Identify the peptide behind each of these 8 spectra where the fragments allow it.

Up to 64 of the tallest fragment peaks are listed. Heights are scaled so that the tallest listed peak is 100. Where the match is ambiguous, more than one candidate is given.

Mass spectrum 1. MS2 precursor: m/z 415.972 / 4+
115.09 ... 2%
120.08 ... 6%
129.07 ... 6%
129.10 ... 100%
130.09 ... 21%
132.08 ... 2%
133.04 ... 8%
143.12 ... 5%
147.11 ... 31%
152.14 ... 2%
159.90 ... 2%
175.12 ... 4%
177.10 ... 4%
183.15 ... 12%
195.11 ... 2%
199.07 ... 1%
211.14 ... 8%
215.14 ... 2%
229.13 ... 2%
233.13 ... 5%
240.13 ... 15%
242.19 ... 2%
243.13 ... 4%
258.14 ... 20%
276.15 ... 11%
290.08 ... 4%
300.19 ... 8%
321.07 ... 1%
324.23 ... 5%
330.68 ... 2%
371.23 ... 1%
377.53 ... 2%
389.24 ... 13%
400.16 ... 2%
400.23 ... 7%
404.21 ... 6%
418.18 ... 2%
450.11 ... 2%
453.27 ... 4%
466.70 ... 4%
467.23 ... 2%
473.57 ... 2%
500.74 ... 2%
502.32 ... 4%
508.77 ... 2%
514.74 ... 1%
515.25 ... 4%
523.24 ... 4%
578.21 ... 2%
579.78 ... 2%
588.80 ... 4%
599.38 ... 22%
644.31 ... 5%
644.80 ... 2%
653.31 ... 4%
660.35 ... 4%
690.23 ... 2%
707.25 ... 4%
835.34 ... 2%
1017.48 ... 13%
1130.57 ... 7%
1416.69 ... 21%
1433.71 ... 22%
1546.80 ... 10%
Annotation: b2++ at 129.10, y1-NH3 at 130.09, y1 at 147.11, y2-H2O at 242.19, y5++ at 300.19, internal PQ[Deamidated]II at 453.27, y4 at 502.32, b9-NH3++ at 523.24, y5 at 599.38, b11++ at 644.80
Best candidate: KKSQAWSDMPQ[Deamidated]IIK
Assignment confidence: 0.60
Next best: GGEPDGGKISNFLLEK, probability 0.05; anything else, probability 0.35
The fragments do not clearly separate these candidates.
Measured neutral mass: 1659.859 Da

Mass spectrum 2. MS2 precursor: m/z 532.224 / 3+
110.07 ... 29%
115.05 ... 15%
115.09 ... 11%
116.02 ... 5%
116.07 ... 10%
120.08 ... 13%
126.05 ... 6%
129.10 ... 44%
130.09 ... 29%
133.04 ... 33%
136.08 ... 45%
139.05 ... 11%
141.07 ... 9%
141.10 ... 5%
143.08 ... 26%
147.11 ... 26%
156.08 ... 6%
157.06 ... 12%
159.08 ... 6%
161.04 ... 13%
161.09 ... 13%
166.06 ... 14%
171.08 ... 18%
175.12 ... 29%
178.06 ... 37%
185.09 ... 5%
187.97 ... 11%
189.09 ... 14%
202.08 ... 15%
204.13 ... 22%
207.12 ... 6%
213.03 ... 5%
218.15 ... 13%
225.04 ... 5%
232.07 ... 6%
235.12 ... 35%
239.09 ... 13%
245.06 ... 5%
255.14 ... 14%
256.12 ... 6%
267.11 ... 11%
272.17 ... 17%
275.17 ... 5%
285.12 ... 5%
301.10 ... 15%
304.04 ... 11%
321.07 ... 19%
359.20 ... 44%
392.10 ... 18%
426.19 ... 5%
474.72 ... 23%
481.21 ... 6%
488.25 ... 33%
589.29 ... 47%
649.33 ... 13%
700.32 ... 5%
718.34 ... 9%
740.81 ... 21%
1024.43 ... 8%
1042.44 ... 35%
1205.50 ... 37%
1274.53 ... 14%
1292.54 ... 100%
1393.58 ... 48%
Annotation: b2 at 115.05, immonium Y at 136.08, internal GT-H2O at 141.07, internal GT at 159.08, internal ST-CO at 161.09, internal ST-H2O at 171.08, y1 at 175.12, internal SP at 185.09, internal ST at 189.09, b3 at 202.08, y2-NH3 at 255.14, y2 at 272.17, b4-H2O at 285.12, y3 at 359.20, y4 at 488.25, y5 at 589.29, y14++ at 740.81, y10-H2O at 1024.43, y10 at 1042.44, y11 at 1205.50, y12-H2O at 1274.53, y12 at 1292.54, y13 at 1393.58
Best candidate: GGSTSYGTGSETESPR and a sodium ion in place of a proton (+21.982 Da), position not fixed by the fragments
Assignment confidence: 0.90
Next best: -
Measured neutral mass: 1593.650 Da

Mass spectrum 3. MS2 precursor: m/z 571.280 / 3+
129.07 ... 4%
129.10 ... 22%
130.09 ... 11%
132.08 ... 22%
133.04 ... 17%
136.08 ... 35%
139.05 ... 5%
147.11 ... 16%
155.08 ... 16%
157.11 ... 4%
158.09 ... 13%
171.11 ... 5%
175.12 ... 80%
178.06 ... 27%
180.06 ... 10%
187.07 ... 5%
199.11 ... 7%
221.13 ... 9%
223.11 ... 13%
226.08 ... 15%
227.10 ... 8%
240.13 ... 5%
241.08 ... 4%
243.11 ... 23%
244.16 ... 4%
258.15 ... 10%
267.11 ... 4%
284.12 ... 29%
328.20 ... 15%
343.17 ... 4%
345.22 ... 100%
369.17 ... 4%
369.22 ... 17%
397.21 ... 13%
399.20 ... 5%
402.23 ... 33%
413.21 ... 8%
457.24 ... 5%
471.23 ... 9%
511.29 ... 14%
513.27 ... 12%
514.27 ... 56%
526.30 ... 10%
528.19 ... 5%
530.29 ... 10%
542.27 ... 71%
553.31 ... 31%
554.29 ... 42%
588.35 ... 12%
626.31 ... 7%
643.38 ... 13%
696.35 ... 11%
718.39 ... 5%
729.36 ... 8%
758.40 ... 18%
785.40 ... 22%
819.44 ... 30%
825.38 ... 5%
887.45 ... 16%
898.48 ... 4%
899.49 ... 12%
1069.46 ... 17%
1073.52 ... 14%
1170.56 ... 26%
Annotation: y1-H2O at 129.10, y1-NH3 at 130.09, y1 at 147.11, internal PGE at 284.12, b3 at 343.17, y4 at 402.23, b5 at 471.23, y5-NH3 at 513.27, a6 at 514.27, internal PGEED at 528.19, y5 at 530.29, b6 at 542.27, y6 at 643.38, b8 at 696.35, y7 at 758.40, b9 at 825.38, y8 at 887.45, b11 at 1069.46, y10 at 1073.52, y11 at 1170.56
Best candidate: RGEAGAPGEEDIQGPTK
Assignment confidence: 0.99
Next best: -
PTMs: none
Calculated mass: 1710.8173 Da
Intensity explained: 36%
Bonds covered: 11 of 16
Measured neutral mass: 1710.818 Da

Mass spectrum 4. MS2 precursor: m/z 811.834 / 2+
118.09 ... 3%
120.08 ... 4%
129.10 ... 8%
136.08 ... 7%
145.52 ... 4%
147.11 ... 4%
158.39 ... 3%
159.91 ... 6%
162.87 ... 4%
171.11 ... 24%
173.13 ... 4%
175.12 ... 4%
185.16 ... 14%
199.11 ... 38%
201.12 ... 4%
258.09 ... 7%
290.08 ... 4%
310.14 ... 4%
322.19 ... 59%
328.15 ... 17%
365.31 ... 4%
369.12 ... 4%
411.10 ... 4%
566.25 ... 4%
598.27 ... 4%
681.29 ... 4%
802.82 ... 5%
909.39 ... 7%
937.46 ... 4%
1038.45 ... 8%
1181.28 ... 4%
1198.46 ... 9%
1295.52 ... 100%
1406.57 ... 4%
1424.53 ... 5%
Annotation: immonium F at 120.08, a2 at 171.11, y1 at 175.12, b2 at 199.11, internal PC[Carbamidomethyl] at 258.09, internal C[Carbamidomethyl]E at 290.08, b3-H2O at 310.14, y2 at 322.19, b3 at 328.15, y5 at 681.29, precursor-H2O++ at 802.82, y7 at 909.39, y8 at 1038.45, y9 at 1198.46, y10 at 1295.52, y11-H2O at 1406.57
Best candidate: TPEPC[Carbamidomethyl]ELDDEDFR
Assignment confidence: 0.99
Next best: -
PTMs: carbamidomethylation on C5
Calculated mass: 1621.6566 Da
Intensity explained: 76%
Bonds covered: 8 of 12
Measured neutral mass: 1621.653 Da

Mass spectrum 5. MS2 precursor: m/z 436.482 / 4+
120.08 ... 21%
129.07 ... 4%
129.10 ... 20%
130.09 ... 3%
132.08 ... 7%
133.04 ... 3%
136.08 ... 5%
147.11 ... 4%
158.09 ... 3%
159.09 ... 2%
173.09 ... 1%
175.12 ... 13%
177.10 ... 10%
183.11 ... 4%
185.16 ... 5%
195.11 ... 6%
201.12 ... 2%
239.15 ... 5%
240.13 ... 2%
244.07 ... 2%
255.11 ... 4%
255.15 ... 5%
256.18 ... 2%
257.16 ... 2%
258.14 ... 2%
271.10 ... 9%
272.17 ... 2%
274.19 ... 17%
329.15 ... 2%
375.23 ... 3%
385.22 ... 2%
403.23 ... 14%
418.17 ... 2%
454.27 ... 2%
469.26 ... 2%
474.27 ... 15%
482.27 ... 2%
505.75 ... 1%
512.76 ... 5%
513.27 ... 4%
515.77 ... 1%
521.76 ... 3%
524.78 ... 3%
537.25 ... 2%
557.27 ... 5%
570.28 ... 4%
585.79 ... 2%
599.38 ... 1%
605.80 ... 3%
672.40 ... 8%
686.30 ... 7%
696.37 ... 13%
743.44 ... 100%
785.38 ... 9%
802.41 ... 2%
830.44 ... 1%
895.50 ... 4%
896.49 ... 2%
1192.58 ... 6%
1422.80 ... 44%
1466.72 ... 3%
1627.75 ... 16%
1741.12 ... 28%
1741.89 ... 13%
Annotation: y1-NH3 at 158.09, y1 at 175.12, y2-H2O at 256.18, y2-NH3 at 257.16, y2 at 274.19, b2 at 329.15, y3-H2O at 385.22, y3 at 403.23, y4 at 474.27, b8-H2O++ at 512.76, b8++ at 521.76, b4 at 557.27, b9++ at 585.79, b5 at 686.30, b6 at 785.38, y7 at 830.44
Best candidate: [Carbamidomethyl]-DRLDEVKEQVAEVR
Assignment confidence: 0.60
Next best: DRLD[Carbamidomethyl]EVKEQVAEVR, probability 0.05; D[Carbamidomethyl]RLDEVKEQVAEVR, probability 0.05; anything else, probability 0.30
Positional isomers that this scan does not fully resolve.
Measured neutral mass: 1741.899 Da

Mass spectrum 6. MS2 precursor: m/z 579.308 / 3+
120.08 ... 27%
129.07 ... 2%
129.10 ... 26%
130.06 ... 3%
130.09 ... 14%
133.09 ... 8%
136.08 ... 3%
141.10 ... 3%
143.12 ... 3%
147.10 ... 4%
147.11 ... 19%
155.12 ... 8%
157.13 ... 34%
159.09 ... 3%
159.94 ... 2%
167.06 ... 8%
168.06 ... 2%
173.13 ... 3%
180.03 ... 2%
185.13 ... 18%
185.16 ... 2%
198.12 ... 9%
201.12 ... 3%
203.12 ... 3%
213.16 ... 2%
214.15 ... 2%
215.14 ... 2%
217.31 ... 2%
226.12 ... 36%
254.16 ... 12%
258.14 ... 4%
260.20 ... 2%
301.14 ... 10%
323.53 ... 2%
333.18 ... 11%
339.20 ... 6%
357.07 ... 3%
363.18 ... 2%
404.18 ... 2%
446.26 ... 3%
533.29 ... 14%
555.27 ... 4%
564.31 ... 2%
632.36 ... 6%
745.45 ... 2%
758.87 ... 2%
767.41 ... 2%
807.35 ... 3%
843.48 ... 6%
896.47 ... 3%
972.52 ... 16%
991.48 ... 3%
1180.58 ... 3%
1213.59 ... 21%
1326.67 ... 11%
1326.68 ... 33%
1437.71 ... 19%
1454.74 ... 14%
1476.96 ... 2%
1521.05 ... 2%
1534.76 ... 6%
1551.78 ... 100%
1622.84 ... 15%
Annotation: y1-H2O at 129.10, y1-NH3 at 130.09, y1 at 147.11, a2 at 157.13, internal LS-CO at 173.13, b2 at 185.13, internal LV-CO at 185.16, internal PQ-CO at 198.12, internal LS at 201.12, internal LV at 213.16, internal PQ at 226.12, y2-H2O at 258.14, y3 at 333.18, internal PQL at 339.20, y4 at 446.26, y5 at 533.29, y10-NH3++ at 555.27, y6 at 632.36, y7 at 745.45, y8 at 896.47, y11 at 1213.59, y12 at 1326.68, y13-NH3 at 1437.71, y13 at 1454.74, y14-NH3 at 1534.76, y14 at 1551.78, y15 at 1622.84
Best candidate: IAPQLSTEELVSLGEK, carrying a sodium ion in place of a proton (+21.982 Da) at an undetermined site
Assignment confidence: 0.90
Next best: -
Measured neutral mass: 1734.902 Da

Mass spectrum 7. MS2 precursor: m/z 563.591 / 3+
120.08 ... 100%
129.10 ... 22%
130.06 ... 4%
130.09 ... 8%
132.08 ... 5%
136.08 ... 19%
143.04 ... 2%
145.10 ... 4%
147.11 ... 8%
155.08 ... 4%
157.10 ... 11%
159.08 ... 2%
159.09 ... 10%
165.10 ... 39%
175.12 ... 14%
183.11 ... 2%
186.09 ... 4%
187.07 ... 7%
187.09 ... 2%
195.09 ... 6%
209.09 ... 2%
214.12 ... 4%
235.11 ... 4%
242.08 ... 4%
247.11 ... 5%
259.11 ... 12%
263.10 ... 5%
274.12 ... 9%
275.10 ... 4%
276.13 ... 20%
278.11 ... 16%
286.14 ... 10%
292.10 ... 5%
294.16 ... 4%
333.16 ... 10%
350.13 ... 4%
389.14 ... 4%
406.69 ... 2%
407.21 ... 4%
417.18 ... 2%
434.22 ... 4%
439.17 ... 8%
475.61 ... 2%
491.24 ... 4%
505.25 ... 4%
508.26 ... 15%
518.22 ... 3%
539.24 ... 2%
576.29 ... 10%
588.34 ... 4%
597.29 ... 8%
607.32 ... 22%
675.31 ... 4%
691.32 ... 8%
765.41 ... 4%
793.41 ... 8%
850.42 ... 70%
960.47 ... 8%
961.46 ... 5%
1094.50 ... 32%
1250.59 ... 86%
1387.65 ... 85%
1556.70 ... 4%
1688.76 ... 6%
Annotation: immonium W at 159.09, y1 at 175.12, a2 at 274.12, internal HGV at 294.16, y8++ at 406.69, y4 at 434.22, b3 at 439.17, y5 at 505.25, y11-NH3++ at 539.24, y6 at 576.29, y12++ at 597.29, y11 at 1094.50, y13 at 1250.59, y14 at 1387.65, y15-NH3 at 1556.70, precursor at 1688.76
Best candidate: DWHGVPGQVDAAMAGR, carrying a sodium ion in place of a proton (+21.982 Da) at an undetermined site
Assignment confidence: 0.90
Next best: -
Measured neutral mass: 1687.751 Da

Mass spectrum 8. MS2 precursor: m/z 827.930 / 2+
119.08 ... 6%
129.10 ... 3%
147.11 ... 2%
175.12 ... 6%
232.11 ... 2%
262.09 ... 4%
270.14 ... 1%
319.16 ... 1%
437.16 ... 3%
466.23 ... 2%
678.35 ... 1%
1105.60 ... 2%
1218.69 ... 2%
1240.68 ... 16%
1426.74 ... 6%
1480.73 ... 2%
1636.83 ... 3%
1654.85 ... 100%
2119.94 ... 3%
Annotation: y1 at 175.12, b4 at 437.16, y12++ at 678.35, y10 at 1105.60, y11 at 1218.69, y13 at 1426.74, b14 at 1480.73, precursor at 1654.85
Best candidate: VEADIPGHGQEVLIR with a sodium ion in place of a proton (+21.982 Da) (unlocalised)
Assignment confidence: 0.40
Next best: anything else, probability 0.60
Measured neutral mass: 1653.845 Da

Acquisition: The sample was prepared from Homo sapiens. Proteins were digested with trypsin. The instrument used was Q Exactive. Fragment peaks have been charge-reduced to 1+ wherever their charge could be determined.